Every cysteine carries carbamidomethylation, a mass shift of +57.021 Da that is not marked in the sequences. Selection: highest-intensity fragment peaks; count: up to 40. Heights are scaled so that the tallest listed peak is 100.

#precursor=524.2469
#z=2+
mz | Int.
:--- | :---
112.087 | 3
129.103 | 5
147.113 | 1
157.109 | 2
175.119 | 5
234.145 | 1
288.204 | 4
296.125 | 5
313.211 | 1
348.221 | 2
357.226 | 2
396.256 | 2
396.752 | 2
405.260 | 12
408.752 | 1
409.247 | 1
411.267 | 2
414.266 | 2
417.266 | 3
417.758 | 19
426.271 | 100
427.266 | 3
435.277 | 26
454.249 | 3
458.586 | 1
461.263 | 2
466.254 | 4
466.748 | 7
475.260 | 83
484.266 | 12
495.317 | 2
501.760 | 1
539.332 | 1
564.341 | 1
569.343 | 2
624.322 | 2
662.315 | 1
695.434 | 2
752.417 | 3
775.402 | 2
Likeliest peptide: RRLS[Phospho]S[Phospho]LR, 99%
Precursor error: +0.5 ppm
Explained intensity: 32%
Observed mass: 1046.479 Da
Matched peaks: y(1) (175.12); y(2) (288.20); b(2) (313.21); y(1)-H2O (157.11); y(3)-H3PO4 (357.23); b(4)-H3PO4 (495.32); b(5)-H3PO4 (662.32); b(6)-H3PO4 (775.40); precursor-H3PO4 2+ (475.26); immonium R-NH3 (112.09)

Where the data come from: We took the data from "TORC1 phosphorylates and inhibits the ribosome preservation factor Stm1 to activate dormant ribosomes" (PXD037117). The study's record names Saccharomyces cerevisiae and Homo sapiens. Sample details: extract: phosphopeptides (Fe(III)-IMAC enrichment). Data were collected on Orbitrap Fusion Lumos.